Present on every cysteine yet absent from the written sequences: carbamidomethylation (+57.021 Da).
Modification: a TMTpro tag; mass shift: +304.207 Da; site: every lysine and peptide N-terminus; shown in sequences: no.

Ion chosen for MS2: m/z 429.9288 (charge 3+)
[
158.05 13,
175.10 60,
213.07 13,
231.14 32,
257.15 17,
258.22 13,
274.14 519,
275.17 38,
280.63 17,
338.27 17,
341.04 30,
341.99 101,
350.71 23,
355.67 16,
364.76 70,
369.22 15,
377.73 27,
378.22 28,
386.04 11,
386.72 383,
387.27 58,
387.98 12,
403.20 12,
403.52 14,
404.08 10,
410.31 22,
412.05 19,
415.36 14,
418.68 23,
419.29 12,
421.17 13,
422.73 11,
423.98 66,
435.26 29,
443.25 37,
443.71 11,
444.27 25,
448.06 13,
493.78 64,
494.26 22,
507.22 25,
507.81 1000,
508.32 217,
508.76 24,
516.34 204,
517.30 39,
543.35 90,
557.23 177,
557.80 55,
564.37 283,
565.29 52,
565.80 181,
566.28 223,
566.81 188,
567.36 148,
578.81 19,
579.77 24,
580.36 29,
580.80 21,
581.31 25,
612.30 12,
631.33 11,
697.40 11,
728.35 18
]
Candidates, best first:
1) RVPDLEVR	99%
Elemental formula: C50[13C]7H99N15[15N]2O16
Precursor mass error: +1.1 ppm
Share of listed intensity explained: 52%
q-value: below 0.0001
Species: Streptomyces formicae
Neutral mass: 1286.765 Da
Peaks accounted for:
b6²⁺: 507.81
y2: 274.14
b4²⁺: 386.72
y4: 516.34
b7²⁺: 557.23
b2-NH3: 543.35
y6²⁺: 364.76
y1: 175.10
y4 M+1: 517.30
b5²⁺: 443.25

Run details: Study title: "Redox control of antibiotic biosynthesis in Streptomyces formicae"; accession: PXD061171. Sample from Streptomyces formicae. Sample conditions: material: whole-cell biomass; medium: SFM agar; time: 5 days growth. For digestion, trypsin was used. Instrument: Orbitrap Eclipse (fragmentation by CID). Fragment tolerance: 0.5 m/z.